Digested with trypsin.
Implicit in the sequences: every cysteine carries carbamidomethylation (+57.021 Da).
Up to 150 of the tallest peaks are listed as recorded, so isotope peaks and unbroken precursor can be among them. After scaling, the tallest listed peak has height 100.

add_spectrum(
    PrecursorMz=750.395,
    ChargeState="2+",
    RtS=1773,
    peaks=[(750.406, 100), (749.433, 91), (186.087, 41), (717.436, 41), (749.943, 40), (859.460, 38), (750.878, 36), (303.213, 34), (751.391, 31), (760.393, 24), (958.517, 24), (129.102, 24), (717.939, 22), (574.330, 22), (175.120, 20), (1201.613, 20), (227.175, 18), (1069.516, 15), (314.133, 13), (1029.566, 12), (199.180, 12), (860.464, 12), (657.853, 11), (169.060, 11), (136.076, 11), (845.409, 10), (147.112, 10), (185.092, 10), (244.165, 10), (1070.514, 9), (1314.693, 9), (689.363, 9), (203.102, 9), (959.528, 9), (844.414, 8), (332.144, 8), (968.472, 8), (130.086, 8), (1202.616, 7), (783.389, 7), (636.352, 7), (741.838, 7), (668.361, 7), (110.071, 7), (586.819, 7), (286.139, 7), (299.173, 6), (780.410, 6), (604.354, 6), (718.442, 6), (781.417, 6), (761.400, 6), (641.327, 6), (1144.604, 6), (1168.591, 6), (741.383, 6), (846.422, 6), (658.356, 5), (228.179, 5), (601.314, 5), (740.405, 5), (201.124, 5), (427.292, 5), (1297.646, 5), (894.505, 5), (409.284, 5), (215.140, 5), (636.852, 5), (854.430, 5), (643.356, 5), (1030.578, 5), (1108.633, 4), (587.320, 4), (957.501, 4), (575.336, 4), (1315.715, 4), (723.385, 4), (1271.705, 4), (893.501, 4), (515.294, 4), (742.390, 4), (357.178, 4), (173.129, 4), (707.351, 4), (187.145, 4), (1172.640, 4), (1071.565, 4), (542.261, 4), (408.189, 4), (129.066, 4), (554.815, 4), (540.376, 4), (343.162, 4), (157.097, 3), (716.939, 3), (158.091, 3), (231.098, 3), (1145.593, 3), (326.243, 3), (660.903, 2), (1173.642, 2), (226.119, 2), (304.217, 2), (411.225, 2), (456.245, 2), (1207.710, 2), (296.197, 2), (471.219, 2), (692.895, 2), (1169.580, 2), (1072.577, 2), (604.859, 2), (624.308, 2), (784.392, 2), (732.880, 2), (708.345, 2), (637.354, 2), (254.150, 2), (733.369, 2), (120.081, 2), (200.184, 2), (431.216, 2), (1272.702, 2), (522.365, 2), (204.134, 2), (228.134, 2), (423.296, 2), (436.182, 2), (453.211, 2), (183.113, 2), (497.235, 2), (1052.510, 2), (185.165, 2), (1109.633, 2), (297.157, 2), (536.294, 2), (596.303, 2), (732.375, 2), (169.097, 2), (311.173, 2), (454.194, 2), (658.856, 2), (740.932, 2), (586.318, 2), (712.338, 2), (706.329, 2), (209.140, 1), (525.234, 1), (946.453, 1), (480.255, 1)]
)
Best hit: GQLGDAVVADGVDKR (confidence 99%)
PTMs: none
Formula: C62H106N20O23
Calculated monoisotopic mass: 1498.7740 Da
Share of listed intensity explained: 34%
Bond coverage: 11 of 14
Observed mass: 1498.775 Da
Residues whose order the peaks leave open: G1-Q2, G11-D13
Marked peaks: int GV-28 (129.102); int GV (157.097); a2 (158.091); b2-17 (169.060); y1 (175.120); b2 (186.087); int LGD (286.139); b3 (299.173); y2 (303.213); y2+i (304.217); int GDAV (343.162); int LGDA (357.178); b5-18 (453.211); b5-17 (454.194); b5 (471.219); y10(2+) (515.294); b6-17 (525.234); b6 (542.261); y5 (574.330); y5+i (575.336); y12(2+) (601.314); b7-17 (624.308); b7 (641.327); y13(2+) (657.853); y13(2+)+i (658.356); y13(2+)+2i (658.856); y6 (689.363); b8 (740.405); prec-18(2+) (741.383); y7 (760.393); y7+i (761.400); y8 (859.460); y8+i (860.464); y9 (958.517); y9+i (959.528); y10 (1029.566); y11 (1144.604); y12 (1201.613); y12+i (1202.616); y13 (1314.693)
Probably co-isolated: ILVTLLHEM[Oxidation]QKR/2 at m/z 748.94, with b2 (227.175); b3 (326.243); b4 (427.292); b5 (540.376); y5 (707.351); y6 (844.414)